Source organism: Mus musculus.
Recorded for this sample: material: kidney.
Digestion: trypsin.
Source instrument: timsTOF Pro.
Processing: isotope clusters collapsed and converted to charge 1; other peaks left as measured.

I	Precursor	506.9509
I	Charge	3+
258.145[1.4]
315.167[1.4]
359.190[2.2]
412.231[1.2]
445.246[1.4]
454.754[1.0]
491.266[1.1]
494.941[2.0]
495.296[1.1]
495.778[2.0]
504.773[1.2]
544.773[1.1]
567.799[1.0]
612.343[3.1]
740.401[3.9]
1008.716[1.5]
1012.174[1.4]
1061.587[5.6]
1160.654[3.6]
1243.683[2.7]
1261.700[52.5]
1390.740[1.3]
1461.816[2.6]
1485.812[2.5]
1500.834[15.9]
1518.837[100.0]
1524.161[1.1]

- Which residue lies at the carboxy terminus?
  Lysine, K.

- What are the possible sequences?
  * GK[Lactyl]TVAHIQTVQHK: 0.90

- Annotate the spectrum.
  m/z 258.145: b2
m/z 359.190: b3
m/z 412.231: y3
m/z 445.246: b8-H2O²⁺
m/z 495.778: y8²⁺
m/z 504.773: b9²⁺
m/z 612.343: y5
m/z 740.401: y6
m/z 1061.587: y9
m/z 1160.654: y10
m/z 1243.683: y11-H2O
m/z 1261.700: y11
m/z 1461.816: y12
m/z 1518.837: prec

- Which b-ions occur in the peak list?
  b2, b3 and b9.